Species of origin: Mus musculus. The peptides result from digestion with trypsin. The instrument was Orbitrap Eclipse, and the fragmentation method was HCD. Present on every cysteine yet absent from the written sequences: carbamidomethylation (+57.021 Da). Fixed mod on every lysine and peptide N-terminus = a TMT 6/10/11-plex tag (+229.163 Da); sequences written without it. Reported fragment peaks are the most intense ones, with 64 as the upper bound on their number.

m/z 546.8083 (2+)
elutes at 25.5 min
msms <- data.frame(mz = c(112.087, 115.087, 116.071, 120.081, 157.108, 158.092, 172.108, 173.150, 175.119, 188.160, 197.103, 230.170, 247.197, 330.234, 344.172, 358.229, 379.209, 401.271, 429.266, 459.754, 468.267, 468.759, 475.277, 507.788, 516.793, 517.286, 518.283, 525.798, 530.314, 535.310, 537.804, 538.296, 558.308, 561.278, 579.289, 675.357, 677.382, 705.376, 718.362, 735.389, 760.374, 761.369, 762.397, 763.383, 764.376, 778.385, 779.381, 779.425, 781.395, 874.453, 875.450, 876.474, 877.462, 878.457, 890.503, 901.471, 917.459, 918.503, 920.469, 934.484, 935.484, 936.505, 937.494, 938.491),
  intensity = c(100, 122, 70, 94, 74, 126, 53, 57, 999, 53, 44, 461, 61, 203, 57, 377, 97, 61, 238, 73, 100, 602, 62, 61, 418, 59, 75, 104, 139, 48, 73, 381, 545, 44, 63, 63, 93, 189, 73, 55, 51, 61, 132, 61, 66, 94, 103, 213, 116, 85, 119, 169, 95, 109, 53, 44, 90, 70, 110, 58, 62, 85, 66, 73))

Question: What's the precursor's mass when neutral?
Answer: The m/z less the proton mass (1.00728), all multiplied by 2, is 1091.602 Da.

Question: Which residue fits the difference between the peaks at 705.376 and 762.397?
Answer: Peak-to-peak difference 57.021; matches glycine (G), residue mass 57.021.

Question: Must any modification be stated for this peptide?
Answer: No, none.

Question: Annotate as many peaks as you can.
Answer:
- 175.119: y1
- 535.310: y4
- 735.389: y6
- 358.229: b1
- 429.266: b2
- 558.308: b3
- 705.376: b4
- 762.397: b5
- 918.503: b6
- 459.754: b6^2
- 157.108: y1-H2O
- 158.092: y1-NH3
- 518.283: y4-NH3
- 718.362: y6-NH3
- 901.471: b6-NH3
- 330.234: a1
- 401.271: a2
- 530.314: a3
- 677.382: a4
- 890.503: a6
- 537.804: prec-H2O^2
- 538.296: prec-NH3^2
- 112.087: imm. R-NH3
- 120.081: imm. F
- 230.170: intact tag

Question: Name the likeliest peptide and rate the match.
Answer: QAEFGRR
Estimated confidence: 99%

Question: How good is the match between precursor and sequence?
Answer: Computed m/z 546.8092, giving -1.7 ppm error.

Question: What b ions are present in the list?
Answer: b1, b2, b3, b4, b5 and b6.

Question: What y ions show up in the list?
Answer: y1, y4 and y6.